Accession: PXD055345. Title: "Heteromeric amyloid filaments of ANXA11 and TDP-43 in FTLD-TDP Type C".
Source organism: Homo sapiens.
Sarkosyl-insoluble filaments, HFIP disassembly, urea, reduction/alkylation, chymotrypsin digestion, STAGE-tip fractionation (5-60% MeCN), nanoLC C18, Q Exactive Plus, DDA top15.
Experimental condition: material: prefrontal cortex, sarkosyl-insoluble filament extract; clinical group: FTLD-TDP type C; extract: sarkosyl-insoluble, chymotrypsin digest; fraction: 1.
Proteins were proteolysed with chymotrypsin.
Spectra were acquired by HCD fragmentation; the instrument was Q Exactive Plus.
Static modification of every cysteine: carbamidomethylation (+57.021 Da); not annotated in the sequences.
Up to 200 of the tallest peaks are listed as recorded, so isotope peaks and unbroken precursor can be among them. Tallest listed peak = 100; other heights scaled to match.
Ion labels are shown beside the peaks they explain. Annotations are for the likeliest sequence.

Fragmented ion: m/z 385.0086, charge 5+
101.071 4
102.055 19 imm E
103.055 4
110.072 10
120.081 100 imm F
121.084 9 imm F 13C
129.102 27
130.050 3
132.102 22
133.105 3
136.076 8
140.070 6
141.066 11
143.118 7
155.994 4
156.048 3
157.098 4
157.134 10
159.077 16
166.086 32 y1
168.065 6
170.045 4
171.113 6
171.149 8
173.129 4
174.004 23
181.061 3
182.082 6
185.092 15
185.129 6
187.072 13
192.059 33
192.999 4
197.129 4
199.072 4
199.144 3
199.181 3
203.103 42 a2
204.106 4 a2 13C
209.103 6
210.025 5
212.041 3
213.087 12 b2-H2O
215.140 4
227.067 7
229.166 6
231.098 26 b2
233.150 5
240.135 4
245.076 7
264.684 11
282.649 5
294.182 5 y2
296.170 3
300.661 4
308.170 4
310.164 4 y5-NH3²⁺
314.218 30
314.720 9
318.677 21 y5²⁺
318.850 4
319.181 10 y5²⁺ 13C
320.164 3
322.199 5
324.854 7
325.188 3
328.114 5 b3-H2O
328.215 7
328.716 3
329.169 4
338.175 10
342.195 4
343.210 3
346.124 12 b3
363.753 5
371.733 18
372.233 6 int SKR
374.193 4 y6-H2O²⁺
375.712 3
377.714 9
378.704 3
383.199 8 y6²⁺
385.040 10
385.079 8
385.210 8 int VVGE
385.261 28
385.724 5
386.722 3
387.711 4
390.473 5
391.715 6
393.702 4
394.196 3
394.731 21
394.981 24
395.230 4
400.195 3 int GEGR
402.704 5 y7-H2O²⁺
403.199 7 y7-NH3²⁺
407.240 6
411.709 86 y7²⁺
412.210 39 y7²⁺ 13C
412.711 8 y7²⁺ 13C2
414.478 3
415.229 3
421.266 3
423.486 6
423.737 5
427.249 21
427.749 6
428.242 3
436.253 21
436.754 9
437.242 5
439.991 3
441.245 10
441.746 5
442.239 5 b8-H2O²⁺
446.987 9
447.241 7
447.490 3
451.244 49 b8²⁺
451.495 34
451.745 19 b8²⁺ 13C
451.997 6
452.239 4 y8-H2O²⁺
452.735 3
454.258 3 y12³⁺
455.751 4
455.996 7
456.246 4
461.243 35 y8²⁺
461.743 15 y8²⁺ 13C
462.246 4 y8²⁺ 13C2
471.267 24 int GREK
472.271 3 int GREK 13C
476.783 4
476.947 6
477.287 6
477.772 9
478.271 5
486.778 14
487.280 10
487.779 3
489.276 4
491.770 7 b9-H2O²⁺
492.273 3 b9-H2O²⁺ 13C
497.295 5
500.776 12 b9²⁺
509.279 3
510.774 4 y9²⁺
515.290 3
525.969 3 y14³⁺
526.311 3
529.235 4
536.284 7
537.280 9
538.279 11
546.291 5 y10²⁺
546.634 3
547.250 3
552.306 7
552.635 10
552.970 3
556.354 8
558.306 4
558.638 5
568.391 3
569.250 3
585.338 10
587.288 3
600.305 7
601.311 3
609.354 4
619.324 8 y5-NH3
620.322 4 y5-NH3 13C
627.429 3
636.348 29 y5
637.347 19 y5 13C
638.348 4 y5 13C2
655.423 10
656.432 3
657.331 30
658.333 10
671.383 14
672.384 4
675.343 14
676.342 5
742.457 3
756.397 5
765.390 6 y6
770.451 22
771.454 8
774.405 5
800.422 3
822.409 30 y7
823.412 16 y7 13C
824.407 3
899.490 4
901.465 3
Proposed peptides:
#1 TEDSKRIAVVGEGREKF - 99%
Mods: none
Formula: C82H137N25O28
Theoretical neutral mass: 1920.0065 Da
Explained intensity: 41%
Protein: WD repeat-containing protein 1 (WDR1, O75083)
Organism: Homo sapiens
Observed mass: 1920.007 Da